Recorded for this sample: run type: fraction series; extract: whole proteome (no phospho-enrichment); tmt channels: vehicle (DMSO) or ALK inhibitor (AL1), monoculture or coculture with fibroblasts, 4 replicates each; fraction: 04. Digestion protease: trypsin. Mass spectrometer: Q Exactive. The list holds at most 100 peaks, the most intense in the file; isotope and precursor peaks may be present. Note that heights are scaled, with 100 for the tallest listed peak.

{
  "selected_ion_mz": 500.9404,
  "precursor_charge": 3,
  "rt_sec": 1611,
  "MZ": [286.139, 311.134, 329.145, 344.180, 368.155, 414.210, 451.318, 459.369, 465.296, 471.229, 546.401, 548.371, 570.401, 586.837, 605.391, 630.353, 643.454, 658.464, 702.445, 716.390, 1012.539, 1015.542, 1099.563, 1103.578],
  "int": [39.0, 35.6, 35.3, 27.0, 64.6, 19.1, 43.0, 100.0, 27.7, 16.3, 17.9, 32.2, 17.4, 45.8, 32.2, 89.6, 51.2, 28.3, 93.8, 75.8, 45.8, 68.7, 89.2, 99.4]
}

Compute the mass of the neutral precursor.
Taking the proton mass 1.00728 off the m/z and then multiplying by 3 gives 1499.799 Da.

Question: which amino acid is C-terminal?
K, that is, lysine.

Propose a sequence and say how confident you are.
#1 [+42.0106]-AQSGGEARPGPK[+304.2071]	99%

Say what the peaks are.
- y4, 702.445
- y10²⁺, 630.353
- b4-H2O, 368.155
- y9²⁺, 586.837
- y1, 451.318
- b3-H2O, 311.134
- b3, 329.145
- y2, 548.371
- y3, 605.391
- y6²⁺, 465.296
- internal GEAR, 414.210

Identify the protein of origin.
La-related protein 6 (LARP6, Q9BRS8), residues 2 to 13.

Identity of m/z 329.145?
Peak m/z 329.145 -> b3: the first 3 residues (AQS), charge 1+.

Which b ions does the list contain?
b3.